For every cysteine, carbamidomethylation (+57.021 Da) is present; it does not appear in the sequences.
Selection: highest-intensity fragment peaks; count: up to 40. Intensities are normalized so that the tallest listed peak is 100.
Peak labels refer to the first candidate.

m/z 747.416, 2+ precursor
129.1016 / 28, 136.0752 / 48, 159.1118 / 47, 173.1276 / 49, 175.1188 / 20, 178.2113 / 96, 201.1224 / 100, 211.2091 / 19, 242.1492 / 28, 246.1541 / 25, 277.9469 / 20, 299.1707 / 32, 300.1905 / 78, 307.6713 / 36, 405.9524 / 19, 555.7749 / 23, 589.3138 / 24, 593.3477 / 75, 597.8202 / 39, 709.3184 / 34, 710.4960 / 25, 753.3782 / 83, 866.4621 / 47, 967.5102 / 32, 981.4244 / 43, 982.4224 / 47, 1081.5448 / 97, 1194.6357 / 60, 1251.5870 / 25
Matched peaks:
* 175.12 = y1 +R
* 246.15 = y2 +A
* 593.35 = y5 +PHL
* 753.38 = y6 +C
* 866.46 = y7 +L
* 967.51 = y8 +T
* 1081.54 = y9 +N
* 1194.64 = y10 +L
* 597.82 = y10^2
* 201.12 = b2 +SL
* 300.19 = b3 +V
* 589.31 = y10-17^2
* 173.13 = a2
ID: SLVLNTLCPHLAR (confidence 99%)
PTMs: only the fixed ones | Calculated monoisotopic mass: 1492.8184 Da | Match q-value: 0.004 | Observed mass: 1492.817 Da | Residues the ladder does not order: S1-L2, P9-L11

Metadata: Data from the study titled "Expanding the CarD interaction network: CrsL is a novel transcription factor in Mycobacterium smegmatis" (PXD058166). The sample derives from Mycolicibacterium smegmatis. Anti-FLAG M2 resin immunoprecipitation from lysates, elution with 3x FLAG peptide, tryptic digestion; nanoLC on Acclaim PepMap100 50 cm column coupled to Orbitrap Fusion Lumos, label-free. Recorded for this sample: material: cells; genotype: ApeB-FLAG; treatment: anhydrotetracycline induction; dose: 10 ng/mL anhydrotetracycline; time: stationary phase (24 h); medium: Middlebrook 7H9 with 0.2% glycerol and 0.05% Tween 80; extract: anti-FLAG immunoprecipitation eluate. Proteolysis: trypsin. Spectra from Orbitrap Fusion Lumos, fragmentation method HCD.